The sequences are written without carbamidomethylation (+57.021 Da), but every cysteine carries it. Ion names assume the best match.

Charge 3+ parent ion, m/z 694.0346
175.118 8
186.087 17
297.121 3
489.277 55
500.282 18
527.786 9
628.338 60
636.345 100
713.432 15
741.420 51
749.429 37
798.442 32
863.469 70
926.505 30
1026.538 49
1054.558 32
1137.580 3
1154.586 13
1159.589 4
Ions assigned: 175.118 is y1 +R, 489.277 is y4 +SQV, 636.345 is y5 +F, 749.429 is y6 +L, 863.469 is y7 +N, 1026.538 is y8 +Y, 1154.586 is y9 +Q, 500.282 is b4, 628.338 is b5 +Q, 741.420 is b6 +I, 798.442 is b7 +G, 926.505 is b8 +Q, 1054.558 is b9 +Q, 527.786 is b9²⁺, 1137.580 is y9-NH3, 713.432 is a6, 186.087 is internal-GQ
Candidate: TRLEQIGQQYNLFSQVR
Confidence: 0.99
Mods: none; Share of listed intensity explained: 99%; Protein: Acetylornithine aminotransferase (argD, P59319); Protein positions: 320-336; Order taken from the database: T1-E4, S14-V16

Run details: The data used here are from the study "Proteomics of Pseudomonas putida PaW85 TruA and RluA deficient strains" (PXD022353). Biological source: Pseudomonas putida KT2440. The sample: strain: PaW85 (KT2440 isogenic); material: whole cells; genotype: rluA deletion; medium: M9 glucose + casamino acids; time: mid-log phase. The enzyme used for digestion was trypsin. Which instrument? LTQ Orbitrap XL.